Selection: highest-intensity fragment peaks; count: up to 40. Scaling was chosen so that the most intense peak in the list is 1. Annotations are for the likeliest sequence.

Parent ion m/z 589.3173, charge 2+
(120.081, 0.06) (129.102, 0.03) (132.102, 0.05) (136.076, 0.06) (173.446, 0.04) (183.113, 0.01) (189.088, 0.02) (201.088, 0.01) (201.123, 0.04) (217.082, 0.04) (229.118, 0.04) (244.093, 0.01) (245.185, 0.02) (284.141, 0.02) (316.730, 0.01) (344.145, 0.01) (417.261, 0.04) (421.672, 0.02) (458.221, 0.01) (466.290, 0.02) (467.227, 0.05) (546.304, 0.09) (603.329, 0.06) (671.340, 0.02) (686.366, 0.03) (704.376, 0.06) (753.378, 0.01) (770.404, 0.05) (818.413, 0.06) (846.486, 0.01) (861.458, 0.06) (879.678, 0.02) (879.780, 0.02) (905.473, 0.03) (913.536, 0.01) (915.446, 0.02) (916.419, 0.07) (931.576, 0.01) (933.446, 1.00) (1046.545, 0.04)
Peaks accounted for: y1 = 132.102; y2 = 245.185; b3 = 417.261; b4 = 546.304; b5 = 603.329; b6 = 704.376; b7 = 818.413; b8 = 933.446; b8^2+ = 467.227; b6-H2O = 686.366; b8-H2O = 915.446; b8-NH3 = 916.419; b8-H2O^2+ = 458.221; internal DI-CO = 201.123; internal DI = 229.118; imm F = 120.081
Ranking:
#1 RIFEGTNDIL, probability 99%
Modified residues: none; Elemental formula: C52H84N14O17; Calculated mass: 1176.6139 Da; Precursor mass error: +5.2 ppm; Share of listed intensity explained: 74%; Bond coverage: 7 of 9; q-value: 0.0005; From protein: Very long-chain specific acyl-CoA dehydrogenase, mitochondrial (ACADVL, P49748); Taxon: Homo sapiens

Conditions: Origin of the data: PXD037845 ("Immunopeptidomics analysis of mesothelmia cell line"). Sample: Homo sapiens. A protease was not used on the sample before the peptides were measured. Instrument for these spectra: Orbitrap Fusion.